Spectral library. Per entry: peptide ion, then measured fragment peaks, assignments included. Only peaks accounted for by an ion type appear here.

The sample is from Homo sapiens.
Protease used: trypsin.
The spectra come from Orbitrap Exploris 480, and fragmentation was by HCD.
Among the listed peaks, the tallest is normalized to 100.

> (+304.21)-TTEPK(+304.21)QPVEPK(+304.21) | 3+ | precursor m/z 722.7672
305.215 | 51 [whole tag]
406.262 | 18 [b1]
451.320 | 31 [y1]
507.310 | 11 [b2]
548.373 | 100 [y2]
583.357 | 10 [b5++]
608.358 | 9 [a3]
636.352 | 32 [b3]
647.387 | 16 [b6++]
658.421 | 9 [PK(+304.21)Q internal]
659.402 | 19 [y3-H2O]
677.416 | 16 [y3]
873.536 | 27 [y5]
983.587 | 9 [y6-H2O]
Estimated probability: 99%

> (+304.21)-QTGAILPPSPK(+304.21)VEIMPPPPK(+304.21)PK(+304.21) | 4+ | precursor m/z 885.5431
282.146 | 17 [PPS internal]
305.215 | 89 [whole tag]
433.274 | 27 [b1]
451.320 | 94 [y1]
530.365 | 21 [y2-H2O]
548.373 | 100 [y2]
587.896 | 21 [y5++]
591.344 | 16 [b3]
636.420 | 17 [y6++]
662.380 | 93 [b4]
684.947 | 27 [y7++]
775.463 | 79 [b5]
888.549 | 92 [b6]
1002.600 | 17 [PK(+304.21)VEIM internal]
1077.726 | 23 [y4]
1174.785 | 45 [y5]
1271.834 | 25 [y6]
1368.890 | 18 [y7]
Estimated probability: 99%